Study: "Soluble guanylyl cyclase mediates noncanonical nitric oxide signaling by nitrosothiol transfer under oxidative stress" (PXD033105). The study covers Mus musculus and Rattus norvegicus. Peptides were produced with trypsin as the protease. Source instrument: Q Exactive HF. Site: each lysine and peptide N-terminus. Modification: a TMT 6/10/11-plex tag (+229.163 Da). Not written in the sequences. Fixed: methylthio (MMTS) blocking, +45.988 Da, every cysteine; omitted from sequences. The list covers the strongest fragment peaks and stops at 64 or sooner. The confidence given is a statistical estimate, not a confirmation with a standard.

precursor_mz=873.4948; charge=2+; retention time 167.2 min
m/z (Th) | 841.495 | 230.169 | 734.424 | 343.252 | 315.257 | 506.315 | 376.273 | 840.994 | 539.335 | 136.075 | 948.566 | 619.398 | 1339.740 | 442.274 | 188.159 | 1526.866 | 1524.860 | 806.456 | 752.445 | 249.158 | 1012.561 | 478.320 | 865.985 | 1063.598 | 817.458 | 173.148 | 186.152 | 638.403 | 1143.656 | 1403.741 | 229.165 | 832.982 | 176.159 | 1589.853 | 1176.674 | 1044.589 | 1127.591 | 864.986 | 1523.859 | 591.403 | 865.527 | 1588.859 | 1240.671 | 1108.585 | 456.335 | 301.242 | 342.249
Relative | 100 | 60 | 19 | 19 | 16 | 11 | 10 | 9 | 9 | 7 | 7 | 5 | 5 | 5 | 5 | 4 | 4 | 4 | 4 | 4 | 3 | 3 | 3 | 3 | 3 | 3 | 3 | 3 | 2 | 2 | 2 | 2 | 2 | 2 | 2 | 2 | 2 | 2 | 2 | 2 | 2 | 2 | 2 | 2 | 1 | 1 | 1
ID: IYLDM[Oxidation]LNVYK
Confidence in the match: 99%
PTMs: oxidation on M5 | Molecular formula: C76[13C]8H134N14[15N]2O21S | Theoretical neutral mass: 1744.9839 Da | Share of listed intensity explained: 84% | Bonds covered: 9 of 9 | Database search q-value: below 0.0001 | Neutral mass: 1744.975 Da
Annotation: [(136.075, "imm. Y"), (230.169, "cleaved tag"), (315.257, "a1"), (343.252, "b1"), (376.273, "y1"), (478.320, "a2"), (506.315, "b2"), (539.335, "y2"), (591.403, "a3"), (619.398, "b3"), (638.403, "y3"), (734.424, "b4"), (752.445, "y4"), (817.458, "b5-CH4SO"), (841.495, "precursor-CH4SO²⁺"), (864.986, "precursor-NH3²⁺"), (865.527, "y5"), (948.566, "y6-CH4SO"), (1012.561, "y6"), (1044.589, "b7-CH4SO"), (1063.598, "y7-CH4SO"), (1108.585, "b7"), (1127.591, "y7"), (1143.656, "b8-CH4SO"), (1176.674, "y8-CH4SO"), (1240.671, "y8"), (1339.740, "y9-CH4SO"), (1403.741, "y9")]